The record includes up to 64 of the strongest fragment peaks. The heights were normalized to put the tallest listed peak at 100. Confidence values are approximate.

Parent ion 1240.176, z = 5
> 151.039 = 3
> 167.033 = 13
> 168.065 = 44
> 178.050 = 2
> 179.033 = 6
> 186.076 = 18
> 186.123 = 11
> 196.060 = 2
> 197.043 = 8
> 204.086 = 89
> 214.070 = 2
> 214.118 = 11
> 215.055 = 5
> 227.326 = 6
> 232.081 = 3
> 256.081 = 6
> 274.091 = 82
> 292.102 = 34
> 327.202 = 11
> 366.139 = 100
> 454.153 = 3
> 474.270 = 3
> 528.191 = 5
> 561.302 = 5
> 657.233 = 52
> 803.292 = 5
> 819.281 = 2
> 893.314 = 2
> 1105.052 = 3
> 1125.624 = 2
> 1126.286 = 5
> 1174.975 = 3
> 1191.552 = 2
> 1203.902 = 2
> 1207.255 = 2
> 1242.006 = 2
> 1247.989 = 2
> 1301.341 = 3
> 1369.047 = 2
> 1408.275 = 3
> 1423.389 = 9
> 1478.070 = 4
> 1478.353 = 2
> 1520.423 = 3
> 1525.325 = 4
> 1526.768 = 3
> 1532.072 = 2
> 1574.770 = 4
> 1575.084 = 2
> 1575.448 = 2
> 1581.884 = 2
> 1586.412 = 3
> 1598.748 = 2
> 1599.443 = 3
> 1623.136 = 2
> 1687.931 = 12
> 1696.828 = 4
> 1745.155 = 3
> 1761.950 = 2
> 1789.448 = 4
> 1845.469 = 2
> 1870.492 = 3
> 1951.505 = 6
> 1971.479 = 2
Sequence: unassigned
Precursor neutral mass: 6195.844 Da

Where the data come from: Proteins digested either in solution (ISD) or by protein aggregation capture (PAC); optional plasma pretreatments coded SMSC and RPR; LC-MS/MS proteomics. Conditions of this sample: material: plasma. Proteolysis was carried out with trypsin. The experiment used HCD for fragmentation.